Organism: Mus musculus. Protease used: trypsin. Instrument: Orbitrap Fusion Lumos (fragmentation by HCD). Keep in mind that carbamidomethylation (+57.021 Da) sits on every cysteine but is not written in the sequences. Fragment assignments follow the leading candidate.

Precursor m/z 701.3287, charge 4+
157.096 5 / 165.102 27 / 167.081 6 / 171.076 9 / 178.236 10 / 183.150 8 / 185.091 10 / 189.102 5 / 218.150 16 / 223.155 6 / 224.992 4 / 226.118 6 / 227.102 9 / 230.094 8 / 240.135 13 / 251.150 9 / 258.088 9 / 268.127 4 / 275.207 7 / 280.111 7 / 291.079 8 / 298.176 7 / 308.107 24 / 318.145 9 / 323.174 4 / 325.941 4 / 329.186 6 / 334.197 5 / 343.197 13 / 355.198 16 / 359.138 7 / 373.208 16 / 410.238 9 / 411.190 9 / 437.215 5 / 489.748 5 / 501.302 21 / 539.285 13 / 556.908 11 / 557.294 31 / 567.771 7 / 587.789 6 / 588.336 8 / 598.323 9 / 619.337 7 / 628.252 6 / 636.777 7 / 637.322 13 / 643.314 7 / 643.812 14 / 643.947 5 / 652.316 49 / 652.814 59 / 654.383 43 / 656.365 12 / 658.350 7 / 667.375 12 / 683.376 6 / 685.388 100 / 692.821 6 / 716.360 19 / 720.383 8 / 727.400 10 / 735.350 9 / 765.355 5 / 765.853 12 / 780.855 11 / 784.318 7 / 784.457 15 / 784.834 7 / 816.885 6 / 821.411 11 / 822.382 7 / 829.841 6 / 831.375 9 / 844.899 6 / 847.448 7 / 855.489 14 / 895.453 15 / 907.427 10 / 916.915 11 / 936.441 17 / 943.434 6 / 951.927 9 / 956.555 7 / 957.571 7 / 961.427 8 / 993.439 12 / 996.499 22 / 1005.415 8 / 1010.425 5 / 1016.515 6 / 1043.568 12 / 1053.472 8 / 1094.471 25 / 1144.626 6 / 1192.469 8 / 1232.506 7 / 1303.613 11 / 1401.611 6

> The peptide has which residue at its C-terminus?
Lysine, symbol K.

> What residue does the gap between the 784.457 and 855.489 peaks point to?
The gap is 71.032, which matches alanine (A), residue mass 71.037.

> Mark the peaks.
275.207 [y2 +KK]; 501.302 [y4 +PE]; 588.336 [y5 +S]; 685.388 [y6 +P]; 343.197 [y6 2+]; 784.457 [y7 +V]; 855.489 [y8 +A]; 956.555 [y9 +T]; 1043.568 [y10 +S]; 1144.626 [y11 +T]; 251.150 [b2 +HI]; 637.322 [b5 +KEE]; 636.777 [b10 2+]; 1401.611 [b11 +E]; 829.841 [b13 2+ +PC]; 667.375 [y6-H2O]; 334.197 [y6-H2O 2+]; 587.789 [b10-H3PO4 2+]; 1303.613 [b11-H3PO4]; 652.316 [b11-H3PO4 2+]; 780.855 [b13-H3PO4 2+]; 831.375 [b14-H3PO4 2+]; 223.155 [a2]; 355.198 [PEK internal]; 359.138 [PCT internal]; 411.190 [PSPE internal]; 539.285 [PSPEK internal]; 652.814 [b11-H3PO4 2+ iso1]

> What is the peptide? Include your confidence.
HIKEEPLS[+79.9663]EEEPCTSTAVPSPEKK
Estimated confidence: 99%